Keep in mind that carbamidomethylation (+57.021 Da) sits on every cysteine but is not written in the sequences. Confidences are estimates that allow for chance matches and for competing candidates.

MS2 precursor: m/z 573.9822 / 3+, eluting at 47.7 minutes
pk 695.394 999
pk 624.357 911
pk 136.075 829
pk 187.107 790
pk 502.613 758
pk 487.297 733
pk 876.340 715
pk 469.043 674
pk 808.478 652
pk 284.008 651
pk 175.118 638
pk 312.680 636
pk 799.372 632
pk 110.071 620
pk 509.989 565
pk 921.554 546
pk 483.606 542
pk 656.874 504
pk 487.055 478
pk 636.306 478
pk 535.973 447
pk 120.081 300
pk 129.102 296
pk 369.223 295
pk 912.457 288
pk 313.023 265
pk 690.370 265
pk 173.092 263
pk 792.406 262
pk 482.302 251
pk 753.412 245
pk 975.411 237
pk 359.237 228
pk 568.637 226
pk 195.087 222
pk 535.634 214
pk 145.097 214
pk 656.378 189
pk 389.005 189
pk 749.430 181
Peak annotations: 110.071 [immonium H], 136.075 [immonium Y], 175.118 [y1+], 187.107 [a2+], 195.087 [int. GH], 312.680 [y5++], 359.237 [y3+], 483.606 [y12+++], 487.297 [y4+], 502.613 [y13+++], 535.634 [y14+++], 624.357 [y5+], 636.306 [b6+], 656.378 [y11++], 695.394 [y6+], 753.412 [y13++], 799.372 [b7+], 808.478 [y7+], 912.457 [b8+], 921.554 [y8+]
Assignment: DVGHNIYILAHQLAR
Confidence in the match: favoured
Next best: N(+0.98)VGHNIYILAHQLAR - outside chance
Different peptides fit this precursor.

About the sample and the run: The sample was taken from Homo sapiens. Protein digestion was performed with trypsin. Fragmentation technique: HCD.